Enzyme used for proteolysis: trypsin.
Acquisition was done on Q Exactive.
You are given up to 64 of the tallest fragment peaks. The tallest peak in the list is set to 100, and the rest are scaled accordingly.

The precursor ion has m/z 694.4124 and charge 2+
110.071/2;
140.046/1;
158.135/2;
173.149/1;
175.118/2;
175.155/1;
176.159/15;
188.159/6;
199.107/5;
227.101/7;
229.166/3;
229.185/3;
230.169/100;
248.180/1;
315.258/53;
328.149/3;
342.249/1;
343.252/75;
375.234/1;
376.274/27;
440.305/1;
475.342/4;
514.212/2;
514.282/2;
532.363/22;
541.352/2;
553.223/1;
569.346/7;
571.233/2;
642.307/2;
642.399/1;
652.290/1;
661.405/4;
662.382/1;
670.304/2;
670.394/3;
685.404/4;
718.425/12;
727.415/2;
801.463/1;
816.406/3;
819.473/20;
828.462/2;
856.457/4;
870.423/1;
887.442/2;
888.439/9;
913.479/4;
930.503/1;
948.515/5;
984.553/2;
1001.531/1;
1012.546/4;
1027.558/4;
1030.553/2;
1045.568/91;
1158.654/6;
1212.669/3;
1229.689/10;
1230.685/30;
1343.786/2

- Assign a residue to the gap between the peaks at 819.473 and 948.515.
  Taking the difference yields 129.042, in agreement with glutamate (E), residue mass 129.043.

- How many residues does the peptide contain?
  The peptide is 9 residues long.

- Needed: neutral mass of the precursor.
  In daltons, 1386.810, from (m/z − 1.00728) × 2.

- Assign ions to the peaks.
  {"y1 +K[+229.1629]": 376.274, "y2 +V": 475.342, "y3 +G": 532.363, "y4 +E": 661.405, "y5 +G": 718.425, "y6 +T": 819.473, "y7 +E": 948.515, "y8 +P": 1045.568, "b1 +[+229.1629]-L": 343.252, "b2 +P": 440.305, "b3 +E": 569.346, "b4 +T": 670.394, "b5 +G": 727.415, "b6 +E": 856.457, "b7 +G": 913.479, "b8 +V": 1012.546, "y6-H2O": 801.463, "y7-H2O": 930.503, "y8-H2O": 1027.558, "y8-H2O^2": 514.282, "a1": 315.258, "a3": 541.352, "a4": 642.399, "a6": 828.462, "a8": 984.553, "precursor-H2O^2": 685.404, "internal PE-CO": 199.107, "internal PE": 227.101, "internal PET": 328.149, "internal PETGE": 514.212, "internal PETGEG": 571.233, "cleaved tag": 230.169}

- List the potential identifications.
  [+229.1629]-LPETGEGVK[+229.1629]
Reliability: almost certain, 99%
Other candidates: none close

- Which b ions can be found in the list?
  b1, b2, b3, b4, b5, b6, b7 and b8.